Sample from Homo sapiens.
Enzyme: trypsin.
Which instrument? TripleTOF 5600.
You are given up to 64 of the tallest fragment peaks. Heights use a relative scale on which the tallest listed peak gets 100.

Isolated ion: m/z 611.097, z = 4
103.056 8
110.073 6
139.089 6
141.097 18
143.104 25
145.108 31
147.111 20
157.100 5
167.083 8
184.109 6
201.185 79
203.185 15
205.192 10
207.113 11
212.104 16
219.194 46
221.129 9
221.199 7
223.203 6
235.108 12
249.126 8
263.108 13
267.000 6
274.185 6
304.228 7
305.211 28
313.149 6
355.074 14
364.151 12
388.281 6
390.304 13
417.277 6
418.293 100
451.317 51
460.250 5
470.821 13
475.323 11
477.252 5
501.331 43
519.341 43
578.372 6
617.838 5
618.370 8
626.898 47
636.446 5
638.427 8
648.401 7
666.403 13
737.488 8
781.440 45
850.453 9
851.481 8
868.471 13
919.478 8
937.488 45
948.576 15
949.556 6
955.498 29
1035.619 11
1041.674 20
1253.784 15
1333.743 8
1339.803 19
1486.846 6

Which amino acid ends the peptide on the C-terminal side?
The residue is lysine (K).

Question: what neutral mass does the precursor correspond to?
The expression (m/z − 1.00728) × 4 evaluates to 2440.359 Da.

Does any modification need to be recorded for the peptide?
Yes: an iTRAQ 8-plex tag on the N-terminus, an iTRAQ 8-plex tag on K13 and an iTRAQ 8-plex tag on K14.

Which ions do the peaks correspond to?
[(418.293, "b1"), (451.317, "y1"), (626.898, "y6++"), (781.440, "b4"), (937.488, "b6-H2O"), (519.341, "b2"), (501.331, "b2-H2O"), (955.498, "b6"), (305.211, "tag ion"), (1041.674, "y4"), (1339.803, "y7"), (212.104, "internal-PN"), (666.403, "b3"), (868.471, "b5"), (390.304, "a1"), (470.821, "y3++"), (235.108, "internal-SF"), (364.151, "internal-TFD"), (207.113, "internal-SF-CO"), (850.453, "b5-H2O"), (618.370, "y6-NH3++"), (638.427, "a3"), (648.401, "b3-H2O"), (313.149, "internal-PNT"), (578.372, "y5++"), (184.109, "internal-PN-CO")]

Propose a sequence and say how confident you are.
(itraq8)-LTFDSSFSPNTGK(itraq8)K(itraq8) - firm, 99%

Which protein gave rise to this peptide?
Non-selective voltage-gated ion channel VDAC1 (VDAC1, P21796), residues 97 to 110.